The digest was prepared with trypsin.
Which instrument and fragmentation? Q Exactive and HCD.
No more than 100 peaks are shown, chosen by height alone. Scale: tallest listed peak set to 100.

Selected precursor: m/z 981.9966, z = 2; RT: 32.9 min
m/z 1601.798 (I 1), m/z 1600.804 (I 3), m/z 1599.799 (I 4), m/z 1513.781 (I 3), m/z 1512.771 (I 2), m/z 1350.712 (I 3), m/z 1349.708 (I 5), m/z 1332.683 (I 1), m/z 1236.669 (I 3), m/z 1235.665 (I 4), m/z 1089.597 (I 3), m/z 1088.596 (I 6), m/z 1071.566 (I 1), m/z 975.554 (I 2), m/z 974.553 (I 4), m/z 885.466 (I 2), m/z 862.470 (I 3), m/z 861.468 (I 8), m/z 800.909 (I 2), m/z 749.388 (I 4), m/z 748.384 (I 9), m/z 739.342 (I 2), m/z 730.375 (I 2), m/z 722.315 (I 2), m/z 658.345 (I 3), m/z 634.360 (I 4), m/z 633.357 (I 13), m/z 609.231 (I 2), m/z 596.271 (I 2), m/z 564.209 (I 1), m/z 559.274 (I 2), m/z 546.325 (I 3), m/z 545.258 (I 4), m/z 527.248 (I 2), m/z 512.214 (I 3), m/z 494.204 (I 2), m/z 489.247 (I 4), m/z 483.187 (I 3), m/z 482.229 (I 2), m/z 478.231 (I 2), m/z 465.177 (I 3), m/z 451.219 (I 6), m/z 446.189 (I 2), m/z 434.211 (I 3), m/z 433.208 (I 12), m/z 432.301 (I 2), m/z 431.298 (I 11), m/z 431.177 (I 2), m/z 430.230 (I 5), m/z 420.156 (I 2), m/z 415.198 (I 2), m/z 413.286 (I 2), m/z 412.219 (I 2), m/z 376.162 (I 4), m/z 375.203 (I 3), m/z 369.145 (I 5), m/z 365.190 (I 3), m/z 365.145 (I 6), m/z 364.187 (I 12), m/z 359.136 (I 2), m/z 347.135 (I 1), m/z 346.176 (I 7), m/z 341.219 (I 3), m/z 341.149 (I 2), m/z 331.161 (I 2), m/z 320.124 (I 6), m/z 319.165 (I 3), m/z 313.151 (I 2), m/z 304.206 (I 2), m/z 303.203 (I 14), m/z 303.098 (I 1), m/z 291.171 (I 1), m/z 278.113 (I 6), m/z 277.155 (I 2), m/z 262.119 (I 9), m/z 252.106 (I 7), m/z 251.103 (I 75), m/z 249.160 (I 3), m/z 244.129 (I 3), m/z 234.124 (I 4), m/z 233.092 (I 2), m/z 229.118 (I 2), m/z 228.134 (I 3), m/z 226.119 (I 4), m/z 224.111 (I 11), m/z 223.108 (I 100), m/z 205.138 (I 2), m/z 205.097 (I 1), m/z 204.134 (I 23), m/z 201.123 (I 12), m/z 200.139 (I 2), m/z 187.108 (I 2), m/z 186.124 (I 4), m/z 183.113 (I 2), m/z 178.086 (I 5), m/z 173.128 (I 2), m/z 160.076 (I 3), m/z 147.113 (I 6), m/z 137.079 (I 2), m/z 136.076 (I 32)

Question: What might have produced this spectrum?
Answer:
- SYISYNFNLLDSDKVGK [firm]

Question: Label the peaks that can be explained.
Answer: 223.11 is a2, 251.10 is b2, 136.08 is Imm-Y, 204.13 is y2, 303.20 is y3, 633.36 is y6, 364.19 is b3, 201.12 is int IS, 433.21 is b4-H2O, 224.11 is a2 isotope, 431.30 is y4, 262.12 is int NF, 748.38 is y7, 861.47 is y8, 252.11 is b2 isotope, 346.18 is b3-H2O, 1088.60 is y10, 147.11 is y1, 451.22 is b4, 365.15 is int SYN, 278.11 is int YN, 1349.71 is y12, 430.23 is int SDKV, 1235.67 is y11, 974.55 is y9, 186.12 is y2-H2O, 634.36 is y6 isotope, 749.39 is y7 isotope, 234.12 is int NF-CO, 489.25 is int NFNL, 1599.80 is y14, 376.16 is int NFN, 1236.67 is y11 isotope, 1350.71 is y12 isotope, 1600.80 is y14 isotope, 244.13 is int DK, 228.13 is int NL, 1089.60 is y10 isotope, 546.33 is y5, 249.16 is int YI-CO, 862.47 is y8 isotope, 512.21 is int SYNF, 365.19 is b3 isotope, 375.20 is int FNL, 1513.78 is y13 isotope, 434.21 is b4-H2O isotope, 341.22 is int NLL, 1512.77 is y13, 137.08 is Imm-Y isotope, 431.18 is int LDSD, 331.16 is int SDK, 173.13 is int IS-CO, 432.30 is y4 isotope, 313.15 is int SDK-H2O, 200.14 is int NL-CO, 277.16 is int YI, 183.11 is int IS-H2O, 446.19 is int DSDK, 596.27 is b5-H2O, 478.23 is int ISYN, 975.55 is y9 isotope, 187.11 is y2-NH3, 205.14 is y2 isotope, 233.09 is b2-H2O, 527.25 is int YISY, 730.38 is y7-H2O, 413.29 is y4-H2O, 229.12 is int LD, 304.21 is y3 isotope, 1071.57 is y10-NH3, 1601.80 is y14 2nd isotope, 1332.68 is y12-NH3, 347.14 is int SYN-H2O

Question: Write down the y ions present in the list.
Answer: y1, y2, y3, y4, y5, y6, y7, y8, y9, y10, y11, y12, y13 and y14.

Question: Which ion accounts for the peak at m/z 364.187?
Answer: The annotation at m/z 364.187 is b3, which stands for the first 3 residues (SYI), charge 1+.

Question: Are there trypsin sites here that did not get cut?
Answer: No cut occurred after K14, so the count is 1.